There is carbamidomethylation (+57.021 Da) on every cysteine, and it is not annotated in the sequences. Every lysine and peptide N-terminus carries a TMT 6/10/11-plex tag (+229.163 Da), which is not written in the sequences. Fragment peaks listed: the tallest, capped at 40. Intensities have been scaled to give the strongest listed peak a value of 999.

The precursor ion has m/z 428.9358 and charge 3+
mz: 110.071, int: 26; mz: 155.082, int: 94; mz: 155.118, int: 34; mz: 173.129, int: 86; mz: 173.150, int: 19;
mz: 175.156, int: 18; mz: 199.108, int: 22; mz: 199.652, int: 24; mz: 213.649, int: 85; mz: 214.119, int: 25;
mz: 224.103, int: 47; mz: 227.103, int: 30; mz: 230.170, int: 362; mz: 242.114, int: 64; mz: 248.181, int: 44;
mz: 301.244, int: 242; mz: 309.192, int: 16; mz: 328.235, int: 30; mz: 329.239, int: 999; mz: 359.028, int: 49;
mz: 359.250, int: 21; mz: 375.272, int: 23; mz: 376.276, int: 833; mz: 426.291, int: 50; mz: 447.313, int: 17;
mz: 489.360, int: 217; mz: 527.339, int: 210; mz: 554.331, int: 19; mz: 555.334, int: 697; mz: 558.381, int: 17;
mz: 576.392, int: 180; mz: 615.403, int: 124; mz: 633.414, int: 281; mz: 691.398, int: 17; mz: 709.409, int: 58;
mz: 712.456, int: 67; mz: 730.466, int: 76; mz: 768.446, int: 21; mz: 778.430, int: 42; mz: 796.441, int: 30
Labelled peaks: 155.082: int PG; 199.108: int PE-CO; 224.103: int PGS-H2O; 227.103: int PE; 230.170: tag ion; 242.114: int PGS; 301.244: a1; 329.239: b1; 359.250: y1-NH3; 376.276: y1; 426.291: b2; 489.360: y2; 527.339: a3; 555.334: b3; 558.381: y3-H2O; 576.392: y3; 615.403: y4-H2O; 633.414: y4; 691.398: b5-H2O; 709.409: b5; 712.456: y5-H2O; 730.466: y5; 768.446: a6; 778.430: b6-H2O; 796.441: b6
Assignment: VPEPGSIK [99%]
Formula: C53[13C]8H103N11[15N]2O16
Calculated monoisotopic mass: 1283.7855 Da
Precursor error: +0.1 ppm
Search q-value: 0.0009
Source protein: Small proline-rich protein 3 (SPRR3, Q9UBC9)
Species: Homo sapiens
Order not shown by the fragments: none

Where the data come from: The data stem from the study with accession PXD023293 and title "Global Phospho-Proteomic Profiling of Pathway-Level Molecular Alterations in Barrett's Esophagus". The analysed material came from Homo sapiens. Sample details: material: esophageal biopsy; multiplexed: Barrett's esophagus, paired adjacent normal and non-Barrett's control biopsies. enzyme=trypsin. The instrument used was Q Exactive HF-X. Peaks come from MaxQuant's processed lists, in which most multiply charged fragments are given as 1+.